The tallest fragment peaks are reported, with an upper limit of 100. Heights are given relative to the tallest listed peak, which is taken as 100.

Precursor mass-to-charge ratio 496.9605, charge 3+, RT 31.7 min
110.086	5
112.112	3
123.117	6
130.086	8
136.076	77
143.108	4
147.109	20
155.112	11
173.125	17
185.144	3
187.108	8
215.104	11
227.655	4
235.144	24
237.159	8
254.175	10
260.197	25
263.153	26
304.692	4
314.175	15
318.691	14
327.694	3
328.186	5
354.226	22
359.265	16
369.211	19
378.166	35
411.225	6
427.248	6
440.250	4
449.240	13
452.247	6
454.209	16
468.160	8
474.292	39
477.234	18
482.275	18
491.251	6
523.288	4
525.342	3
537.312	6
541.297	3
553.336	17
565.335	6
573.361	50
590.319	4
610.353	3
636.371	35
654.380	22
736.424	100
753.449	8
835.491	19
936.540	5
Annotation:
- y2 +LK, 260.197
- y3 +V, 359.265
- y4 +D, 474.292
- y5 +V, 573.361
- y6 +Y, 736.424
- y7 +V, 835.491
- y8 +T, 936.540
- b3 +(+26.02)-VKD, 369.211
- b5 +LA, 553.336
- b6 +T, 654.380
- b6^2, 327.694
- b7 +V, 753.449
- y1-NH3, 130.086
- b2-NH3, 237.159
- b6-H2O, 636.371
- b6-H2O^2, 318.691
- a5, 525.342
- int VD-CO, 187.108
- int VD, 215.104
- int DVL, 328.186
- int YVD, 378.166
- int VYVD, 477.234
- immonium Y, 136.076
Candidate: (+26.02)-VKDLATVYVDVLK, probability 85% or anything else, probability 15%
Mods: an acetaldehyde adduct on the N-terminus | Calculated mass: 1487.8599 Da | Precursor error: -0.2 ppm | Explained intensity: 66% | Bond coverage: 8 of 12 | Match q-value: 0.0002 | Source protein: Apolipoprotein A-I (APOA1, P02647) | Species: Homo sapiens | Observed mass: 1487.860 Da | Stretches of unproven order: V1-D3, L4-A5, L12-K13

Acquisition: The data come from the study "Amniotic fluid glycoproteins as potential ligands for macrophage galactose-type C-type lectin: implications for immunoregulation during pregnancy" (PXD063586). Species of origin: Homo sapiens. Experimental condition: material: amniotic fluid. Digested with trypsin. Data acquired on Orbitrap Exploris 480.